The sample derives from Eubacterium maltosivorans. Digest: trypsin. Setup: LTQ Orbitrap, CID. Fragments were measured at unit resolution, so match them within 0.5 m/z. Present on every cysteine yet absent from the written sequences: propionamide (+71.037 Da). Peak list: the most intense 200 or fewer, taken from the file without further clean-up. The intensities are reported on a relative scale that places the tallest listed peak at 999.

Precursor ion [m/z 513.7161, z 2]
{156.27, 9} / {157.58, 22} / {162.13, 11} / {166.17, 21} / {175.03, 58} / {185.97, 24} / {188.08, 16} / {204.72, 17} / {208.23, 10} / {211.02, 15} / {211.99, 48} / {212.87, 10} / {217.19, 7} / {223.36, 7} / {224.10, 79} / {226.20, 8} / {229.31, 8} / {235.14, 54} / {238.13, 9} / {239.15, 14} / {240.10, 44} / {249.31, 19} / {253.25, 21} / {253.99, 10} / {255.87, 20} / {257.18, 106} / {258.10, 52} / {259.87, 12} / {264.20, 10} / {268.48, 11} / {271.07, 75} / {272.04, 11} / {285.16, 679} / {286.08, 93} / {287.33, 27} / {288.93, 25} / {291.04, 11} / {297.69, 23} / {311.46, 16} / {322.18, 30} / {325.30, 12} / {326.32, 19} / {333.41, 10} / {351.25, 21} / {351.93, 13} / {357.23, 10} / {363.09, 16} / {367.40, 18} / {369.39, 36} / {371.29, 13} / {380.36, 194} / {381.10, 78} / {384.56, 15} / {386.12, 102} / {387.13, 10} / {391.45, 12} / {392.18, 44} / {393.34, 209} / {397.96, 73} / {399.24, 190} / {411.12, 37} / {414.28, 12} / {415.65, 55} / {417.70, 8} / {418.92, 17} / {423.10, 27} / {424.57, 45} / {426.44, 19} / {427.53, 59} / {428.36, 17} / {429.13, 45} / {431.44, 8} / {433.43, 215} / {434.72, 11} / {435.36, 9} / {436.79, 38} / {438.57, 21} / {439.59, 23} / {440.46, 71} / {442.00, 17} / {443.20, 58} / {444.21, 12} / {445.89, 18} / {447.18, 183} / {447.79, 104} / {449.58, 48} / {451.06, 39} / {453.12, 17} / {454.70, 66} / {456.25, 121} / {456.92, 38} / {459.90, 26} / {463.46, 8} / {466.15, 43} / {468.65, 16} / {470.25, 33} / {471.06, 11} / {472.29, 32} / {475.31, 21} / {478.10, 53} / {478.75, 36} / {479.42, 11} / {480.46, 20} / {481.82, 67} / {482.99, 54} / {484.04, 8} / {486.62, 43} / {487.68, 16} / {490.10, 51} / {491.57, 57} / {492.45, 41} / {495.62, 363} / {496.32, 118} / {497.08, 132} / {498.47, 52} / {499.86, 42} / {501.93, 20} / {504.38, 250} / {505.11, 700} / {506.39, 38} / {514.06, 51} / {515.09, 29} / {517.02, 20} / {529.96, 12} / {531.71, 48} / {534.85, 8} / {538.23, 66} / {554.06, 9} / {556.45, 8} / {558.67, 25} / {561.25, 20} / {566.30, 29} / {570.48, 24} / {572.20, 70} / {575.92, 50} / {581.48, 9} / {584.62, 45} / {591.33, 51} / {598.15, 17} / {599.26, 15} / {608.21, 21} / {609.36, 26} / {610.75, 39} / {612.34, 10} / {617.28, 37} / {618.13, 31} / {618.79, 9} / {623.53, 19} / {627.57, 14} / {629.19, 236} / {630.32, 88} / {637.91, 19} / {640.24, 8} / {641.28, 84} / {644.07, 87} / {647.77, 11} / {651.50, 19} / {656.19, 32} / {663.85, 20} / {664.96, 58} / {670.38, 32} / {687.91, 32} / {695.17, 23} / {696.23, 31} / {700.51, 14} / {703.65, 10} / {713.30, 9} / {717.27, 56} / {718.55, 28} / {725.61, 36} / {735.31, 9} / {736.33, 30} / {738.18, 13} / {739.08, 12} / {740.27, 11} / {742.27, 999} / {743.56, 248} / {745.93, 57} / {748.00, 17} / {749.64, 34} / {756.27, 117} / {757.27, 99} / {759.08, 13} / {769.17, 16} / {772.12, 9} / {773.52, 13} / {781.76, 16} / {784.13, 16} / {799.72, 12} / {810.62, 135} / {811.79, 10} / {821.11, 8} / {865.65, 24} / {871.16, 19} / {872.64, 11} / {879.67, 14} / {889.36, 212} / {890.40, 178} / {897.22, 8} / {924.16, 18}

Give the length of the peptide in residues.
A total of 9 residues.

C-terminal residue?
Aspartate, D.

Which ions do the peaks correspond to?
271.07 = y2 +HD, 386.12 = y3 +D, 572.20 = y5 +GE, 629.19 = y6 +G, 742.27 = y7 +L, 889.36 = y8 +F, 285.16 = b2 +HF, 641.28 = b6, 756.27 = b7 +D, 447.18 = b8++ +H, 497.08 = y4-H2O, 257.18 = a2, 505.11 = precursor-H2O++, 387.13 = y3 isotope, 630.32 = y6 isotope

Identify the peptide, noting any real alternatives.
1) HFLGGEDHD | 99%